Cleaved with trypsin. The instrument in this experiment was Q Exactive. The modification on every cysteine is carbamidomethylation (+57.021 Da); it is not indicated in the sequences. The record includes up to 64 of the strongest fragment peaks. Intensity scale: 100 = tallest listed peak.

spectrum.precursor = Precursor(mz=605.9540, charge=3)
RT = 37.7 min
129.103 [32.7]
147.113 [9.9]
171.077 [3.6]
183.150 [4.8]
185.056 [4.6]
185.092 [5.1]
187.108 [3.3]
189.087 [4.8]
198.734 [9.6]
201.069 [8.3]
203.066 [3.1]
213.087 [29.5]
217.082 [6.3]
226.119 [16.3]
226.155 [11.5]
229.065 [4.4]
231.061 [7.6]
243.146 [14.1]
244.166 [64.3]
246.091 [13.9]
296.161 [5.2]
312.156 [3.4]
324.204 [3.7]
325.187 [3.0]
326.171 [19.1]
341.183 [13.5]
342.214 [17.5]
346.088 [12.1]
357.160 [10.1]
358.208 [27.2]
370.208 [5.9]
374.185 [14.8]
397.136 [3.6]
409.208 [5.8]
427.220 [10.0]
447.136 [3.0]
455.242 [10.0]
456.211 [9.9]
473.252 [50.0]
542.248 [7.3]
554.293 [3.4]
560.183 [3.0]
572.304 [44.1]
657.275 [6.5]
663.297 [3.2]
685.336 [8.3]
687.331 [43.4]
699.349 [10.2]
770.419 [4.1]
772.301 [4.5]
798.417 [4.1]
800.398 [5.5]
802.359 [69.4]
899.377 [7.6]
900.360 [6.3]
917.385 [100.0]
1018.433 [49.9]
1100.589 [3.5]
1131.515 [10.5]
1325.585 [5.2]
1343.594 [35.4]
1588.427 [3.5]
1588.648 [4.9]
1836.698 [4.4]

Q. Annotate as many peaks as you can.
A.
y1	147.113
y2	244.166
y3	358.208
y5	572.304
y6	687.331
y7	802.359
y8	917.385
y9	1018.433
y10	1131.515
b2	246.091
b3	374.185
b4	473.252
b6	685.336
b7	798.417
y1-H2O	129.103
y2-H2O	226.155
y3-NH3	341.183
y4-NH3	456.211
y5-H2O	554.293
y8-H2O	899.377
y8-NH3	900.360
b2-NH3	229.065
b3-NH3	357.160
b4-H2O	455.242
a7	770.419
int(PD-CO)	185.092
int(TD-CO)	189.087
int(DD-CO)	203.066
int(PD)	213.087
int(TD)	217.082
int(DD)	231.061
int(NK)	243.146
int(VPD)	312.156
int(PDL)	326.171
int(NKV)	342.214
int(DDD)	346.088
int(PDLT)	427.220
int(TDDD)	447.136
int(PDLTD)	542.248
int(PDLTDD)	657.275

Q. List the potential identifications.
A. MNKVPDLTDDDVDNPK
How sure: almost certain, 99%
Also possible: none in contention